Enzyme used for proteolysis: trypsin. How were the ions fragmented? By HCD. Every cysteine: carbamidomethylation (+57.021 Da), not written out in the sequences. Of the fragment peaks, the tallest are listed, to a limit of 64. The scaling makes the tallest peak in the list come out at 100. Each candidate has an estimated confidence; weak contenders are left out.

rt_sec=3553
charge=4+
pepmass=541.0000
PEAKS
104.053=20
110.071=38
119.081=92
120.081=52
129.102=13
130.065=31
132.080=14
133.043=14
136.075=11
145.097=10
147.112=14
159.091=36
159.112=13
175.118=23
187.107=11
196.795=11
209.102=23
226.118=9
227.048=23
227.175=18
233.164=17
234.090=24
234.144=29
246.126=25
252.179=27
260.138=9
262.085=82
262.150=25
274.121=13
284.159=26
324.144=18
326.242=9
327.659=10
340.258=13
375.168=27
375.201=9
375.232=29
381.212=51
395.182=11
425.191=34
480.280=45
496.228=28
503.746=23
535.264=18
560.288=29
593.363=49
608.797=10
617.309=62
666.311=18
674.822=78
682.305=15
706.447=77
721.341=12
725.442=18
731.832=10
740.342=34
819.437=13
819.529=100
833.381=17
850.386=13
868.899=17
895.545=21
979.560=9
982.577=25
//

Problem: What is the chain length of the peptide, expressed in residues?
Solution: A total of 16 residues.

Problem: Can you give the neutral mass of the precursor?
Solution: 2159.971 Da. Working: subtract the proton mass 1.00728 from the m/z, then multiply by 4.

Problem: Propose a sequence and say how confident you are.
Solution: TWHAWMDNIREWCISR
Chance of being right: 99%

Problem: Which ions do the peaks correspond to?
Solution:
y10++ 674.822
y9++ 617.309
imm. H 110.071
imm. W 159.091
b3 425.191
y11++ 740.342
y3 375.232
y8++ 560.288
b4 496.228
y2 262.150
y1 175.118
y7++ 503.746
imm. M 104.053
y10-NH3++ 666.311
y4 535.264
y13++ 868.899
y12++ 833.381
b5 682.305
imm. C(cam) 133.043
y6 850.386
y5 721.341
internal WHA 395.182
y9-NH3++ 608.797
y11-NH3++ 731.832
a2 260.138

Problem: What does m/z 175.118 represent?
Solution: The identity of the m/z 175.118 peak is y1: the last residue (R), charge 1+.

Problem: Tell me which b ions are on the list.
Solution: b3, b4 and b5.

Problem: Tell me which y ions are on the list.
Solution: y1, y2, y3, y4, y5, y6, y7, y8, y9, y10, y11, y12 and y13.